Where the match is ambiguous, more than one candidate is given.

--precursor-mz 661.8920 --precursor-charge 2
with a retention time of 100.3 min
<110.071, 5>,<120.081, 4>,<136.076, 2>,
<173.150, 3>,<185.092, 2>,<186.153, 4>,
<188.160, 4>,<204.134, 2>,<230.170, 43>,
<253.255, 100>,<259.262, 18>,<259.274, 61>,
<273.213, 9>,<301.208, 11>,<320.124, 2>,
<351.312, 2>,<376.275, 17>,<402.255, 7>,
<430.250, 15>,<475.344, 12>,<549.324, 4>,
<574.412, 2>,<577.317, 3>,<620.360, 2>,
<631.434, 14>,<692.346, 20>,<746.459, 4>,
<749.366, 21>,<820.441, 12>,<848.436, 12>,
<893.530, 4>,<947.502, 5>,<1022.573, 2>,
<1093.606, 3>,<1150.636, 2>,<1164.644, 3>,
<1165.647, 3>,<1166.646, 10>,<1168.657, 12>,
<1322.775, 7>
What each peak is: 376.275 is y1, 475.344 is y2, 574.412 is y3, 631.434 is y4, 746.459 is y5, 893.530 is y6, 1022.573 is y7, 301.208 is b1, 430.250 is b2, 577.317 is b3, 692.346 is b4, 749.366 is b5, 848.436 is b6, 947.502 is b7, 273.213 is a1, 402.255 is a2, 549.324 is a3, 820.441 is a6, 1322.775 is parent, 320.124 is FDG internal, 120.081 is Imm-F, 230.170 is tag ion
Peptide matches: {"[TMT6plex]-AEFDGVVK[TMT6plex]": "confident"}
Elemental formula: C55[13C]8H101N11[15N]2O17
Precursor error: +3.6 ppm

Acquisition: Source organism: Mytilus galloprovincialis. Conditions of this sample: run type: fraction series; material: hemocytes; tmt mix: 5 control and 5 Vibrio splendidus infected pools; fraction: high pH fraction 4. Peptides were produced with trypsin as the protease. The spectra were recorded on LTQ Orbitrap Elite.